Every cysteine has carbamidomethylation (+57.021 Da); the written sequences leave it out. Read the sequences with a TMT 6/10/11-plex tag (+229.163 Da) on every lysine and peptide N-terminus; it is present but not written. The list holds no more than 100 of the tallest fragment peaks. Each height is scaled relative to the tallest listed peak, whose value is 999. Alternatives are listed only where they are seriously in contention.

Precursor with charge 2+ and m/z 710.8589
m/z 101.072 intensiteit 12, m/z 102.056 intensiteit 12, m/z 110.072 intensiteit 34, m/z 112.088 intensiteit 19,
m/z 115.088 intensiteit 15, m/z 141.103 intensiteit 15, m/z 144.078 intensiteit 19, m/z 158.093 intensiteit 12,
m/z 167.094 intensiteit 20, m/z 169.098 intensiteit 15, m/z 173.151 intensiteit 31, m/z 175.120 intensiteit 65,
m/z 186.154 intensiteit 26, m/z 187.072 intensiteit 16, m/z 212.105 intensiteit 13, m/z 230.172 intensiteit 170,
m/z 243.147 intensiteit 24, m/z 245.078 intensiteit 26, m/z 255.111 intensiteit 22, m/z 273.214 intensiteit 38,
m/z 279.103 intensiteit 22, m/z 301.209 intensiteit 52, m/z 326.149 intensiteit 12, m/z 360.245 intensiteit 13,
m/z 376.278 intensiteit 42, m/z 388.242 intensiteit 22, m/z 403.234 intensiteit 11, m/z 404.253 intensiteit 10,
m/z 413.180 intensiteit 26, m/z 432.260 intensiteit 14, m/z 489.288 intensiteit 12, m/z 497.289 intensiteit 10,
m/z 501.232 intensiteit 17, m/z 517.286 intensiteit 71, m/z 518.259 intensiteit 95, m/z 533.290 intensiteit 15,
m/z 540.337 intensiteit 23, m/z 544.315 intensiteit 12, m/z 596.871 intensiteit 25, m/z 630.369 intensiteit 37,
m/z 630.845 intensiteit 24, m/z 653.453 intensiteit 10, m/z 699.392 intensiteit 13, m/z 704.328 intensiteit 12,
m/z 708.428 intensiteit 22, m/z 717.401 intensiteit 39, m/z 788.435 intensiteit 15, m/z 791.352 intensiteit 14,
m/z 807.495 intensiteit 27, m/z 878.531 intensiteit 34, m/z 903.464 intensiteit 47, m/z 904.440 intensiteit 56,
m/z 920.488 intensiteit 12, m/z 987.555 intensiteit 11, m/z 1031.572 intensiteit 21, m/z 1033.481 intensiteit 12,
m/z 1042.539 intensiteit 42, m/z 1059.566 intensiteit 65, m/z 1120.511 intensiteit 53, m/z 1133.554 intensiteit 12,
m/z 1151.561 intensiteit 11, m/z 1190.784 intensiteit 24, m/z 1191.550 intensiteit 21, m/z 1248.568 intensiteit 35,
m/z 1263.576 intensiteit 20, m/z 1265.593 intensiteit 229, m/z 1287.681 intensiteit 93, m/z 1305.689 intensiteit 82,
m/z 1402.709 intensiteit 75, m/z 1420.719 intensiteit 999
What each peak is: y4 at 518.259, y6 at 704.328, y7 at 791.352, y8 at 904.440, y9 at 1033.481, y10 at 1120.511, b1 at 301.209, b2 at 388.242, b3 at 517.286, b4 at 630.369, b5 at 717.401, b6 at 788.435, b7 at 903.464, b8 at 1059.566, b10 at 1287.681, y2-H2O at 245.078, y4-NH3 at 501.232, b5-H2O at 699.392, b8-NH3 at 1042.539, a1 at 273.214, a2 at 360.245, a3 at 489.288, a8 at 1031.572, prec at 1420.719, immonium E at 102.056, immonium R-NH3 at 112.088, tag ion at 230.172
Match: ASEISADRVED [firm, 99%]
Modified residues: only the fixed ones | Chemical formula: C55[13C]4H98N15[15N]O24 | Calculated monoisotopic mass: 1419.7044 Da | Error: -0.8 ppm | Matched intensity: 63% | Cleavages seen: 9 of 10 | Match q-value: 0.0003 | Measured neutral mass: 1419.703 Da | Peptide ends: one end was not made by the enzyme | Stretches of unproven order: V9-E10

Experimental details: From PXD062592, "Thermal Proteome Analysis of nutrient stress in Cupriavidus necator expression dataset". Biological source: Cupriavidus necator H16. Experimental condition: strain: H16; material: cells. Proteins were proteolysed with trypsin. The peptides were measured on Q Exactive. These are deconvoluted peaks, so an ion of higher charge, the precursor included, can appear at its 1+ m/z.